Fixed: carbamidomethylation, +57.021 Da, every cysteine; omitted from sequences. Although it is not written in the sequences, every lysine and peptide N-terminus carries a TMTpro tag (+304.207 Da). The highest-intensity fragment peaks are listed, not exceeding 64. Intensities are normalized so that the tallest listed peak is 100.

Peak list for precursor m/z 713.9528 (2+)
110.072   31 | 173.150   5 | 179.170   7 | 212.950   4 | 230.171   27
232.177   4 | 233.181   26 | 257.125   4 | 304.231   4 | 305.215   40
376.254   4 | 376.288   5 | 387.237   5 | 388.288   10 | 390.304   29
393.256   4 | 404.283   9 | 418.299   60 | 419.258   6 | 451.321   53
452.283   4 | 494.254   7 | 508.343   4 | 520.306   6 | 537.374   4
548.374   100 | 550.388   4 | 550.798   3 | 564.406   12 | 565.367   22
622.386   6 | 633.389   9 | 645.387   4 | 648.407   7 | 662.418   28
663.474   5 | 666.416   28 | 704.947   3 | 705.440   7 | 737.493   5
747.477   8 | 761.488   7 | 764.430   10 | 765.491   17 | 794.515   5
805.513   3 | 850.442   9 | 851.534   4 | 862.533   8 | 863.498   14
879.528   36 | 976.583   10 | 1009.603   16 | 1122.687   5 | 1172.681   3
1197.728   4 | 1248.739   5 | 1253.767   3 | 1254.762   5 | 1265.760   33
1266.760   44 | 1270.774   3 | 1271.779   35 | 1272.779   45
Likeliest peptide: IFTVNPK
P(correct): 99%
Also possible: n/a
Mods: only the fixed ones | Calculated monoisotopic mass: 1425.8841 Da | Mass error: +4.9 ppm | Bonds covered: 6 of 6 | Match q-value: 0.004 | Measured neutral mass: 1425.891 Da | Stretches of unproven order: none
Peak annotations: 305.215 is intact tag; 390.304 is a1+; 418.299 is b1+; 451.321 is y1+; 537.374 is a2+; 548.374 is y2+; 565.367 is b2+; 645.387 is y3-NH3+; 648.407 is b3-H2O+; 662.418 is y3+; 666.416 is b3+; 704.947 is precursor-H2O++; 705.440 is precursor-NH3++; 737.493 is a4+; 747.477 is b4-H2O+; 761.488 is y4+; 765.491 is b4+; 851.534 is a5+; 862.533 is y5+; 879.528 is b5+; 976.583 is b6+; 1009.603 is y6+

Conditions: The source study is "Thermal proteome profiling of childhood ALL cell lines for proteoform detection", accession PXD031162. Taxonomy: Homo sapiens. Digestion of the proteins employed trypsin. Spectra were recorded on Q Exactive HF using HCD fragmentation.